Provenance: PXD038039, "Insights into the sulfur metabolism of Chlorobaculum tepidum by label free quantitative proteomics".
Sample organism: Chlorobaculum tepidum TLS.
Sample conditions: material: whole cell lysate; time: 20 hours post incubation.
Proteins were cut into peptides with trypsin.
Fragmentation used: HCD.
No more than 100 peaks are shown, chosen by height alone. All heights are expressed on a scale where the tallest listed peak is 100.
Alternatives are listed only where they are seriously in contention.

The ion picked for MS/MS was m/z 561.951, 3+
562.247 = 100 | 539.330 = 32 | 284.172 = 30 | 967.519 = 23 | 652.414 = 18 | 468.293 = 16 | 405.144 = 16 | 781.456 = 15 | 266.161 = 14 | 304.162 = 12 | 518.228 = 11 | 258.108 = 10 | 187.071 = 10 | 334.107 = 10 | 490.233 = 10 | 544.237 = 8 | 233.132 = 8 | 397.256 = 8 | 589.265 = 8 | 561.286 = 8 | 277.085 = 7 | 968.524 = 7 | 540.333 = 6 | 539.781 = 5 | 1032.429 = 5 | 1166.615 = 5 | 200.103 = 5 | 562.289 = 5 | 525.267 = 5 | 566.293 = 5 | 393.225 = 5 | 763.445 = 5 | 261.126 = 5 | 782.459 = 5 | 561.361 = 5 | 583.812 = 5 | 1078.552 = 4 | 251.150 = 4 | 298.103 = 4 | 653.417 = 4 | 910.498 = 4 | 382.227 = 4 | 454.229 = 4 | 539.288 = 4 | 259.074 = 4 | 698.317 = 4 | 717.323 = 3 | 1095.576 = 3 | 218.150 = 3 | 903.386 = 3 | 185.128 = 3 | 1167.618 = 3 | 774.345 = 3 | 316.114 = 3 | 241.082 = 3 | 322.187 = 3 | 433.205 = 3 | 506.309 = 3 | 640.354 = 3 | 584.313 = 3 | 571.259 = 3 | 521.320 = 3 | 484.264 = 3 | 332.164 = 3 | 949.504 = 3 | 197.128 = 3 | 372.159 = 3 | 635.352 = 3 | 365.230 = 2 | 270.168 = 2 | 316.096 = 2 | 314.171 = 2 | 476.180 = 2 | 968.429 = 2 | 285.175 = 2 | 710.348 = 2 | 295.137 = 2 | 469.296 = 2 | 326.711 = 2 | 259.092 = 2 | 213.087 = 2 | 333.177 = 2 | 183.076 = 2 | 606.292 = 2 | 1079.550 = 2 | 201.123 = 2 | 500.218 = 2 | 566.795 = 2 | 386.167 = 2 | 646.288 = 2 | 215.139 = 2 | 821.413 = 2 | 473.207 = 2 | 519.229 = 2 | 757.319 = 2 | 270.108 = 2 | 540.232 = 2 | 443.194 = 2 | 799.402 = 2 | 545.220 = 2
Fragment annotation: y2+ +HK at 284.172, y3+ +I at 397.256, y4+ +A at 468.293, y5+ +A at 539.330, y5++ at 270.168, y6+ +L at 652.414, y6++ at 326.711, y7+ +E at 781.456, y8+ +E at 910.498, y9+ +G at 967.519, y9++ at 484.264, y10+ +Q at 1095.576, y11+ +A at 1166.615, y11++ at 583.812, y12++ +I at 640.354, b3+ +AGE at 258.108, b4+ +M[+15.9949] at 405.144, b5+ +I at 518.228, b6+ +A at 589.265, b7+ +Q at 717.323, b8+ +G at 774.345, b9+ +E at 903.386, b10+ +E at 1032.429, y2-H2O+ at 266.161, y7-H2O+ at 763.445, y7-H2O++ at 382.227, y9-H2O+ at 949.504, y10-NH3+ at 1078.552, y10-H2O++ at 539.288, y10-NH3++ at 539.781, b5-CH4SO+ at 454.229, b5-H2O+ at 500.218, b6-CH4SO+ at 525.267, b6-H2O+ at 571.259, b8-CH4SO+ at 710.348, b8-NH3+ at 757.319, b10-CH4SO+ at 968.429, a5+ at 490.233, internal IA at 185.128, internal GE at 187.071, internal AQ at 200.103, internal M[+15.9949]I-CO at 233.132, internal EE-H2O at 241.082, internal IH at 251.150, internal EM[+15.9949]-H2O at 259.074, internal EE at 259.092, internal M[+15.9949]I at 261.126, internal EM[+15.9949] at 277.085, internal GEE-H2O at 298.103, internal ELA at 314.171, internal GEM[+15.9949]-H2O at 316.096, internal GEE at 316.114, internal AIH at 322.187, internal M[+15.9949]IA at 332.164, internal GEM[+15.9949] at 334.107, internal AQGE at 386.167, internal AAIH at 393.225, y2+ 13C at 285.175, y4+ 13C at 469.296, b5+ 13C at 519.229, y5+ 13C at 540.333, y11++ 13C at 584.313, y6+ 13C at 653.417, y7+ 13C at 782.459, y9+ 13C at 968.524, y10-NH3+ 13C at 1079.550, y11+ 13C at 1167.618
Best candidate: AGEM[+15.9949]IAQGEELAAIHK
How sure: near certain, 99%
Modified residues: oxidation on M4 | Elemental formula: C71H118N20O25S | Calculated monoisotopic mass: 1682.8298 Da | Intensity explained: 68% | Backbone bonds with an ion: 12 of 15 | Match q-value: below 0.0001 | Precursor neutral mass: 1682.831 Da